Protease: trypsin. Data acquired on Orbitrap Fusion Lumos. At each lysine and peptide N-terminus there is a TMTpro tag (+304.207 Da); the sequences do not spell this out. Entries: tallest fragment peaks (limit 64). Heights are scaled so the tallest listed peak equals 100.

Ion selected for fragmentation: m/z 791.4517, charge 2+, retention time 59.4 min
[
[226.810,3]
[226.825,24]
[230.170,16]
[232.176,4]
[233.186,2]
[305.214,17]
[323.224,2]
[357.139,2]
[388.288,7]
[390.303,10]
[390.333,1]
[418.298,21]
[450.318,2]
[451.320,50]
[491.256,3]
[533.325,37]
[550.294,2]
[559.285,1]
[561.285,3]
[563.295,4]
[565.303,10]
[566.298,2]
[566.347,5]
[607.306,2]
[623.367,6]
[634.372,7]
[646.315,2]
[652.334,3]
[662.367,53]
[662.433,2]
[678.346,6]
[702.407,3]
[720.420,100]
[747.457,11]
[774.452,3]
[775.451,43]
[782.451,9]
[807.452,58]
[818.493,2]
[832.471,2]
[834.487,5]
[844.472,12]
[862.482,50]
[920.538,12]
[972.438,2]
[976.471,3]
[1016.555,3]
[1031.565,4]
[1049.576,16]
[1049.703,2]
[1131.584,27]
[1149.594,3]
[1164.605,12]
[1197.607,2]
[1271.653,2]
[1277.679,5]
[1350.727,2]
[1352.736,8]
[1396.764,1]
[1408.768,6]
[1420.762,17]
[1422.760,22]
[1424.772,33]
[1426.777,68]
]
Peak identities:
y1 451.320
y2 566.347
y3 623.367
y4 720.420
y5 807.452
y6 920.538
y7 1049.576
y8 1164.605
b1 418.298
b2 533.325
b3 662.367
b4 775.451
b5 862.482
b7 1016.555
b8 1131.584
y4-H2O 702.407
y7-H2O 1031.565
b5-H2O 844.472
a1 390.303
a3 634.372
a4 747.457
a5 834.487
precursor-H2O²⁺ 782.451
internal SPGD 357.139
whole tag 305.214
Ranking:
  LDEISPGDK | almost certain
Mods: only the fixed ones | Monoisotopic mass: 1580.8907 Da | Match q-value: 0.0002